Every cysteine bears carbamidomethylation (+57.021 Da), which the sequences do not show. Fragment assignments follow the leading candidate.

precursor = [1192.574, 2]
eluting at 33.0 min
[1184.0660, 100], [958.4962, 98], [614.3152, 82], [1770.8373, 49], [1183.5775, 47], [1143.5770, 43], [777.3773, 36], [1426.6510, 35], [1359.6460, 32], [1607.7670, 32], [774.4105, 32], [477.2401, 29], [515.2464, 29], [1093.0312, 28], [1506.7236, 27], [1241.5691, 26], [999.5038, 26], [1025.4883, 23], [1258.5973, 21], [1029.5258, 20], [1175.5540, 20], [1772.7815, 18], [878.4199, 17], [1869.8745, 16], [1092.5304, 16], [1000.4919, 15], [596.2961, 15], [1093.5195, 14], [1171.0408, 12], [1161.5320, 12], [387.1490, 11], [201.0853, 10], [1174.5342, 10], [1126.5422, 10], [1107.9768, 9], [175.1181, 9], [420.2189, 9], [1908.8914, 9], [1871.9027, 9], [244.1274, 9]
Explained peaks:
y1: 175.12
b2: 201.09
a3: 244.13
b4: 387.15
y4: 420.22
y5: 477.24
b5: 515.25
b6-H2O: 596.30
b6: 614.32
y8: 774.41
b7: 777.38
b8: 878.42
y10: 958.50
y19^2+: 999.50
b9: 1025.49
y11: 1029.53
y21^2+: 1092.53
y21^2+ isotope: 1093.03
b10: 1126.54
y12: 1143.58
precursor-H2O^2+: 1183.58
precursor-NH3^2+: 1184.07
b11: 1241.57
y13: 1258.60
y14: 1359.65
b13: 1426.65
y15: 1506.72
y16: 1607.77
y17: 1770.84
y18: 1869.87
First choice: AEADKVYTFTDNAPSPSIGSASR, 99%
PTMs: none | Chemical formula: C102H158N28O38 | Explained intensity: 88% | Order not shown by the fragments: A1-E2, A3-D4, P14-S15, P16-I18, S20-S22

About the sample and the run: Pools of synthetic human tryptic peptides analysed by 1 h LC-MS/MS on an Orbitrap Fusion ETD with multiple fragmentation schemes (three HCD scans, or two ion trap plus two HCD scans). Experimental condition: run type: standard. For these spectra the fragmentation method was HCD. No biological sample was used; the peptides were synthesised.